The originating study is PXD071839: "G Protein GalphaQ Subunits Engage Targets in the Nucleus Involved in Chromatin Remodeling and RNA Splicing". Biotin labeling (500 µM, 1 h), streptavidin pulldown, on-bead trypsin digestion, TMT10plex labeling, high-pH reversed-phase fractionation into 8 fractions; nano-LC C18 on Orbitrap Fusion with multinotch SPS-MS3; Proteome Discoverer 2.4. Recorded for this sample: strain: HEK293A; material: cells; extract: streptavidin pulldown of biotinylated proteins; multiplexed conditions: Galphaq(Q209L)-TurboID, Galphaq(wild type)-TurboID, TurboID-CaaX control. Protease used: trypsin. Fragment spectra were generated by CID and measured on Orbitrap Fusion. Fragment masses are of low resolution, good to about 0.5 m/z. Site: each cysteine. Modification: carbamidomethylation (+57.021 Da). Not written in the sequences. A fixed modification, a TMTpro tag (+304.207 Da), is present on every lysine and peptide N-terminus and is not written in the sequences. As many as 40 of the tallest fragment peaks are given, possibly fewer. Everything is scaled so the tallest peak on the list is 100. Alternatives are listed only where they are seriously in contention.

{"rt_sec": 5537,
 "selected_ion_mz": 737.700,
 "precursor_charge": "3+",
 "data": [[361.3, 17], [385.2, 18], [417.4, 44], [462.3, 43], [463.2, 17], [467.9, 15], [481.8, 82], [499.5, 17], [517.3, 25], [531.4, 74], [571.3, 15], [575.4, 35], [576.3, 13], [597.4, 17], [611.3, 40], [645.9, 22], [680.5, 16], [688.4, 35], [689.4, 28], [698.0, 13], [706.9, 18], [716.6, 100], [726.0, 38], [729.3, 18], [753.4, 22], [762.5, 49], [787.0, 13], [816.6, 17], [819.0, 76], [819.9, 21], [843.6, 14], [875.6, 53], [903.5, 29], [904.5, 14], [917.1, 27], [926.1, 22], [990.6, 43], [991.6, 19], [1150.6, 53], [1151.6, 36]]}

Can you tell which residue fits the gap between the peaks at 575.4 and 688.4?
The spacing of 113.0 matches leucine or isoleucine (L/I), whose residue mass is 113.1.

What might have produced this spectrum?
EHM[Oxidation]DEVCSSQLLTSVR
Chance of being right: 99%

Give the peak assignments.
y3 (361.3) | b4 2+ (417.4) | y4 (462.3) | y4 isotope (463.2) | b5 2+ (481.8) | b6 2+ (531.4) | b2 (571.3) | y5 (575.4) | y5 isotope (576.3) | b7 2+ (611.3) | b8-H2O 2+ (645.9) | y6 (688.4) | b10-H2O 2+ (753.4) | b10 2+ (762.5) | y7 (816.6) | b11 2+ (819.0) | b12 2+ (875.6) | y8 (903.5) | y8 isotope (904.5) | b13-H2O 2+ (917.1) | b13 2+ (926.1) | y9 (990.6) | y9 isotope (991.6) | y10 (1150.6) | y10 isotope (1151.6)

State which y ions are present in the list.
y3, y4, y5, y6, y7, y8, y9 and y10.